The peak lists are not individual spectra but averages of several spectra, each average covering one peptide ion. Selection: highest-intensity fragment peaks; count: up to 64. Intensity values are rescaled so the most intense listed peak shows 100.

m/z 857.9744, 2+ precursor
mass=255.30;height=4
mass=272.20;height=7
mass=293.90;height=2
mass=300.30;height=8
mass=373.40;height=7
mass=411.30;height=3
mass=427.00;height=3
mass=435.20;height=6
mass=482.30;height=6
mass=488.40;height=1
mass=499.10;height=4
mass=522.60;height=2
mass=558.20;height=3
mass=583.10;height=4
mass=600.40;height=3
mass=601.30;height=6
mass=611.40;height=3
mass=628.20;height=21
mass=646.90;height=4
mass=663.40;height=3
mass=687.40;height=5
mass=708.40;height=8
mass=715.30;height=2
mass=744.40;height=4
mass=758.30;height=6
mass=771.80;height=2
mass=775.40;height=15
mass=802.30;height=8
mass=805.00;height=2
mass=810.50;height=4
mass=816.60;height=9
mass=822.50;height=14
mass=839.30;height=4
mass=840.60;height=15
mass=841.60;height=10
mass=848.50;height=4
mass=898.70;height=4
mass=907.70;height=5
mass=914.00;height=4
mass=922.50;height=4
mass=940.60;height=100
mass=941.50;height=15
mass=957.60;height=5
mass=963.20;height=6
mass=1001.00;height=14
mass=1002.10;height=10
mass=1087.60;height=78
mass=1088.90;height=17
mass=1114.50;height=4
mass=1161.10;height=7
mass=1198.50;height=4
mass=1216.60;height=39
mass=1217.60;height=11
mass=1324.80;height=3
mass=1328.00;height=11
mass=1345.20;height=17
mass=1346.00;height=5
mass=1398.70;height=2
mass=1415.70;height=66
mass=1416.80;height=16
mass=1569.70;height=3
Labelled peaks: 373.40 = y3+ | 488.40 = y4+ | 601.30 = y5+ | 940.60 = y8+ | 1087.60 = y9+ | 1216.60 = y10+ | 1415.70 = y12+ | 708.40 = y12++ | 300.30 = b2+ | 499.10 = b4+ | 628.20 = b5+ | 775.40 = b6+ | 1114.50 = b9+ | 922.50 = y8-H2O+ | 1398.70 = y12-NH3+ | 482.30 = b4-NH3+ | 611.40 = b5-NH3+ | 758.30 = b6-NH3+ | 1324.80 = b11-H2O+ | 272.20 = a2+ | 600.40 = a5+ | 941.50 = y8+ iso1 | 1217.60 = y10+ iso1 | 1416.80 = y12+ iso1
Candidate peptides:
1. WIAQEFPELLDLLK [very strong, 99%]
Modified residues: none
Monoisotopic mass: 1713.9342 Da
Intensity explained: 66%
Bonds covered: 7 of 13
Protein match: tRNA N(3)-methylcytidine methyltransferase trm140 (trm140, Q9P7L6)

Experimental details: Species sampled: Schizosaccharomyces pombe. Fragmentation: CID. Fragments were measured at unit resolution, so match them within 0.5 m/z.